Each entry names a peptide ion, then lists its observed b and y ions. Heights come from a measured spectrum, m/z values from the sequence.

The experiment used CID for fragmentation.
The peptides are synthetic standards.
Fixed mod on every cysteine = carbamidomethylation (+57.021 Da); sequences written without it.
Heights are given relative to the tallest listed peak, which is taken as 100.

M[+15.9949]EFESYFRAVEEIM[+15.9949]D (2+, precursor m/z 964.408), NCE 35
277.085 1 = b2
281.080 12 = y2
394.164 18 = y3
424.154 5 = b3
523.207 8 = y4
553.196 4 = b4
563.266 1 = y9++
589.253 2 = b9++
638.787 4 = b10++
640.228 3 = b5
652.249 23 = y5
688.314 2 = y11++
703.308 5 = b11++
751.318 7 = y6
767.830 30 = b12++
803.292 7 = b6
822.355 10 = y7
824.372 27 = b13++
826.369 3 = y13++
890.890 3 = y14++
897.889 73 = b14++
950.360 7 = b7
978.456 17 = y8
1106.461 16 = b8
1125.525 14 = y9
1177.498 12 = b9
1276.567 100 = b10
1288.588 6 = y10
1375.620 10 = y11
1405.609 46 = b11
1504.662 4 = y12
1534.652 40 = b12
1647.736 69 = b13
1651.731 3 = y13

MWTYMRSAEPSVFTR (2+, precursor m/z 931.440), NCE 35
276.167 1 = y2
318.127 2 = b2
418.219 1 = y7++
419.175 3 = b3
423.235 5 = y3
497.254 8 = y9++
514.228 2 = b8++
522.303 4 = y4
575.304 4 = y10++
582.238 1 = b4
609.336 3 = y5
627.276 3 = b10++
670.792 3 = b11++
706.388 100 = y6
713.279 8 = b5
720.326 3 = b12++
722.356 3 = y12++
772.880 2 = y13++
835.431 13 = y7
844.384 4 = b14++
869.380 22 = b6
906.468 10 = y8
956.412 2 = b7
993.500 31 = y9
1027.449 8 = b8
1149.601 2 = y10
1156.491 90 = b9
1253.544 3 = b10
1280.642 2 = y11
1340.576 5 = b11
1439.645 8 = b12
1544.753 1 = y13
1586.713 5 = b13
1687.761 5 = b14

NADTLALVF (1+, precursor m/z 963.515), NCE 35
301.114 1 = b3
378.239 1 = y3
402.162 1 = b4
449.276 1 = y4
515.246 2 = b5
562.360 1 = y5
586.283 7 = b6
663.408 1 = y6
699.367 28 = b7
778.435 1 = y7
798.436 100 = b8
849.472 1 = y8

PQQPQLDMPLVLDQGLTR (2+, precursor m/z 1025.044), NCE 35
354.177 29 = b3
389.251 1 = y3
446.272 4 = y4
451.230 2 = b4
556.327 5 = y10++
574.331 40 = y5
579.289 7 = b5
621.847 2 = y11++
679.361 1 = y12++
689.358 24 = y6
692.373 17 = b6
735.903 1 = y13++
802.442 44 = y7
807.400 40 = b7
848.459 19 = y15++
901.510 22 = y8
912.488 21 = y16++
938.440 30 = b8
976.517 5 = y17++
1014.594 4 = y9
1035.493 1 = b9
1111.647 92 = y10
1148.577 5 = b10
1242.688 72 = y11
1247.645 18 = b11
1357.714 38 = y12
1360.729 11 = b12
1470.798 15 = y13
1475.756 26 = b13
1598.857 3 = y14
1603.815 2 = b14
1660.836 1 = b15
1695.910 100 = y15
1773.920 3 = b16
1823.968 6 = y16
1874.968 1 = b17

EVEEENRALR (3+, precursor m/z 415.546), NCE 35
175.119 11 = y1
229.118 2 = b2
258.174 9 = y4++
288.203 7 = y2
315.196 37 = y5++
358.161 3 = b3
359.240 19 = y3
379.717 88 = y6++
443.699 1 = b7++
444.238 100 = y7++
487.203 3 = b4
508.760 73 = y8++
515.341 1 = y4
558.294 5 = y9++
616.246 1 = b5
629.384 1 = y5
730.289 1 = b6
887.469 1 = y7

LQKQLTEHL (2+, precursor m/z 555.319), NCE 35
242.150 48 = b2
249.655 1 = b4++
250.129 1 = y4++
269.161 24 = y2
306.197 1 = b5++
306.671 1 = y5++
370.245 12 = b3
398.203 9 = y3
434.748 49 = y7++
489.772 76 = b8++
498.777 79 = y8++
499.251 70 = y4
611.388 18 = b5
612.335 29 = y5
712.435 10 = b6
740.394 38 = y6
841.478 15 = b7
868.489 100 = y7
978.537 1 = b8
996.547 3 = y8

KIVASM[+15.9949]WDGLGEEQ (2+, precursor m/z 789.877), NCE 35
242.186 3 = b2
276.119 9 = y2
341.255 11 = b3
405.162 1 = y3
412.292 13 = b4
462.183 23 = y4
474.236 1 = b8++
499.324 9 = b5
502.747 1 = b9++
559.289 3 = b10++
575.267 9 = y5
587.800 2 = b11++
632.289 31 = y6
646.359 23 = b6
652.321 12 = b12++
716.842 60 = b13++
747.316 25 = y7
832.439 25 = b7
933.395 29 = y8
947.466 36 = b8
1004.487 9 = b9
1080.430 10 = y9
1117.571 100 = b10
1167.462 21 = y10
1174.593 13 = b11
1238.499 30 = y11
1303.635 53 = b12
1337.568 10 = y12
1432.678 49 = b13
1450.652 1 = y13

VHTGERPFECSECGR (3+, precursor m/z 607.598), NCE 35
175.119 1 = y1
198.106 1 = b4++
232.140 1 = y2
237.135 17 = b2
261.110 1 = y4++
304.626 1 = y5++
338.182 2 = b3
340.677 1 = b6++
389.204 2 = b7++
392.171 4 = y3
395.204 1 = b4
449.163 1 = y7++
521.214 4 = y4
522.697 4 = y8++
524.246 2 = b5
527.259 2 = b9++
607.275 1 = b10++
608.246 1 = y5
649.274 3 = y10++
680.347 2 = b6
713.796 3 = y11++
715.312 3 = b12++
742.306 42 = y12++
768.276 13 = y6
777.400 2 = b7
792.830 100 = y13++
795.327 3 = b13++
823.838 2 = b14++
861.360 11 = y14++
897.319 1 = y7
924.469 1 = b8
1044.387 1 = y8
1053.511 1 = b9
1141.440 1 = y9
1213.542 1 = b10
1429.616 1 = b12

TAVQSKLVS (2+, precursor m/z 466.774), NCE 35
173.092 8 = b2
205.118 6 = y2
267.168 1 = y5++
272.160 9 = b3
308.177 1 = b6++
318.202 1 = y3
331.198 1 = y6++
364.719 16 = b7++
380.732 35 = y7++
400.219 31 = b4
414.253 100 = b8++
416.250 1 = y8++
446.297 2 = y4
487.251 2 = b5
533.329 13 = y5
615.346 6 = b6
661.388 20 = y6
728.430 52 = b7
760.456 16 = y7
827.499 33 = b8
831.493 1 = y8

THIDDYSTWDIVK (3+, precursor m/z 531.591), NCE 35
234.116 1 = b4++
239.114 1 = b2
246.181 2 = y2
330.689 2 = y5++
352.198 1 = b3
359.265 7 = y3
373.161 3 = b6++
381.213 8 = y6++
416.677 7 = b7++
424.729 9 = y7++
467.201 4 = b8++
467.225 4 = b4
474.292 5 = y4
506.261 100 = y8++
560.241 1 = b9++
582.252 3 = b5
621.288 1 = y10++
660.372 14 = y5
674.296 10 = b11++
677.830 1 = y11++
723.830 7 = b12++
745.315 7 = b6
746.359 4 = y12++
761.419 9 = y6
832.347 3 = b7
848.451 4 = y7
933.395 1 = b8
1119.474 1 = b9
1347.585 1 = b11

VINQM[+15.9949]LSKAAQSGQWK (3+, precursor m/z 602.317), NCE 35
213.160 5 = b2
231.129 1 = y3++
303.156 1 = y5++
327.203 2 = b3
333.192 10 = y2
367.185 4 = y6++
402.704 3 = y7++
438.222 3 = y8++
455.261 4 = b4
461.251 3 = y3
465.758 10 = b8++
501.276 38 = b9++
502.270 12 = y9++
518.272 23 = y4
536.795 26 = b10++
545.786 11 = y10++
605.304 1 = y5
644.340 23 = b12++
672.851 3 = b13++
675.845 6 = y12++
715.381 10 = b6
733.363 35 = y6
736.880 14 = b14++
739.875 8 = y13++
796.896 100 = y14++
802.413 8 = b7
804.400 12 = y7
829.920 9 = b15++
853.438 6 = y15++
875.437 4 = y8
930.508 2 = b8
1001.545 4 = b9
1003.532 2 = y9
1072.582 4 = b10
1090.564 1 = y10
1200.641 1 = b11
1203.648 1 = y11
1472.753 1 = b14

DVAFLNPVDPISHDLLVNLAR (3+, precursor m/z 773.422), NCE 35
237.145 1 = y4++
246.156 1 = y2
286.140 7 = b3
343.221 1 = y6++
359.240 1 = y3
433.208 9 = b4
457.277 1 = y8++
473.283 2 = y4
525.806 2 = y9++
546.292 11 = b5
569.322 1 = y10++
572.352 2 = y5
625.864 1 = y11++
660.335 10 = b6
674.391 11 = y12++
685.436 3 = y6
731.904 11 = y13++
757.388 6 = b7
781.438 1 = y14++
798.520 2 = y7
817.415 2 = b15++
829.965 100 = y15++
856.456 3 = b8
873.957 3 = b16++
886.986 95 = y16++
913.547 2 = y8
923.491 2 = b17++
943.528 68 = y17++
971.483 3 = b9
980.512 2 = b18++
1017.063 34 = y18++
1037.054 2 = b19++
1050.605 1 = y9
1052.581 30 = y19++
1068.536 1 = b10
1072.573 2 = b20++
1137.637 1 = y10
1181.620 1 = b11
1250.722 1 = y11
1268.652 1 = b12
1347.774 1 = y12
1462.801 1 = y13
1633.822 1 = b15

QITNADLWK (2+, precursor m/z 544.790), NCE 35
147.113 1 = y1
242.150 18 = b2
281.155 1 = y4++
333.192 50 = y2
343.198 2 = b3
373.695 10 = y6++
424.219 100 = y7++
446.276 33 = y3
457.241 2 = b4
480.761 2 = y8++
528.278 20 = b5
561.303 92 = y4
632.340 64 = y5
643.305 6 = b6
746.383 52 = y6
756.389 3 = b7
847.431 97 = y7
942.468 6 = b8
960.515 3 = y8

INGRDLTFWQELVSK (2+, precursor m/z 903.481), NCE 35
333.213 18 = y3
441.257 15 = b4
445.243 5 = y7++
446.297 32 = y4
459.246 7 = b8++
518.777 4 = y8++
552.285 5 = b9++
556.284 38 = b5
569.301 3 = y9++
575.340 23 = y5
616.315 27 = b10++
669.368 31 = b6
680.836 95 = b11++
683.356 8 = y11++
703.398 34 = y6
737.378 43 = b12++
761.407 13 = y12++
770.416 47 = b7
786.912 24 = b13++
830.428 24 = b14++
846.939 37 = y14++
889.478 81 = y7
917.484 57 = b8
1036.546 23 = y8
1103.563 86 = b9
1137.594 24 = y9
1231.622 59 = b10
1250.678 27 = y10
1360.664 75 = b11
1365.705 13 = y11
1473.749 67 = b12
1521.806 2 = y12
1572.817 100 = b13
1578.828 2 = y13
1659.849 18 = b14